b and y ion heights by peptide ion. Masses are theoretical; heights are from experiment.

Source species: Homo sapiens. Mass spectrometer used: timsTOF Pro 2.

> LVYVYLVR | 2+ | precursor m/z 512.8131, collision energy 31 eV
274.187 28 y(2)
376.223 8 b(3)
387.271 24 y(3)
475.292 27 b(4)
550.335 36 y(4)
649.403 24 y(5)
812.466 100 y(6)
911.535 28 y(7)

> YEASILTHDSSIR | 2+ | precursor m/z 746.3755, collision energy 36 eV
293.113 44 b(2)
364.150 99 b(3)
451.182 90 b(4)
462.267 53 y(4)
564.266 100 b(5)
577.294 37 y(5)
677.350 49 b(6)
714.353 95 y(6)
778.398 73 b(7)
815.401 50 y(7)
915.457 53 b(8)
928.485 63 y(8)
1030.484 38 b(9)
1041.569 73 y(9)
1128.601 32 y(10)
1199.638 33 y(11)

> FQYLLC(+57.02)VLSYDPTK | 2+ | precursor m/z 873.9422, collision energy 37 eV
276.134 72 b(2)
345.213 67 y(3)
439.198 100 b(3)
460.240 46 y(4)
552.282 14 b(4)
623.304 58 y(5)
665.366 18 b(5)
710.336 58 y(6)
823.420 32 y(7)
825.396 34 b(6)
922.488 49 y(8)
924.465 57 b(7)
1082.519 66 y(9)
1195.603 28 y(10)
1308.687 28 y(11)
1471.750 39 y(12)